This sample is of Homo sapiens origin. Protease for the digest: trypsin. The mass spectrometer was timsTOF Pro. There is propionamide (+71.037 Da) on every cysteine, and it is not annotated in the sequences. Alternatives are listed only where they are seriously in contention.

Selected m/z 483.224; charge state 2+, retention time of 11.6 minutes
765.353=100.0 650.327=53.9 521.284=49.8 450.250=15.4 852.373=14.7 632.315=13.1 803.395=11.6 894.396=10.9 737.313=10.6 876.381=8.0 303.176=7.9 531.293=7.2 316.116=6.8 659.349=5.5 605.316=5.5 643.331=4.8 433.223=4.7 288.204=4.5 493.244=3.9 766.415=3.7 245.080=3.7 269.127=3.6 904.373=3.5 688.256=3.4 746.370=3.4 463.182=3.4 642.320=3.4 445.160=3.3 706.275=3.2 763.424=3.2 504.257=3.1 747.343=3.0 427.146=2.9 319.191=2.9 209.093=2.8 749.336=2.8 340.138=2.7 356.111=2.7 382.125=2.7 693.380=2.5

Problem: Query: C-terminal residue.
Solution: R, arginine.

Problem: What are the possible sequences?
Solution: AEDEAFQR - 99%

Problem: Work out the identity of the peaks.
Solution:
mz,ion
303.176,y_2
450.250,y_3
521.284,y_4
650.327,y_5
765.353,y_6
894.396,y_7
316.116,b_3
445.160,b_4
433.223,y_3-NH3
504.257,y_4-NH3
632.315,y_5-H2O
747.343,y_6-H2O
876.381,y_7-H2O
427.146,b_4-H2O
245.080,int(ED)
463.182,int(DEAF)

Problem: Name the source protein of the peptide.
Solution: Plectin (PLEC, Q15149), residues 2007 to 2014.

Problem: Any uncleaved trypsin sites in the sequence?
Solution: Zero.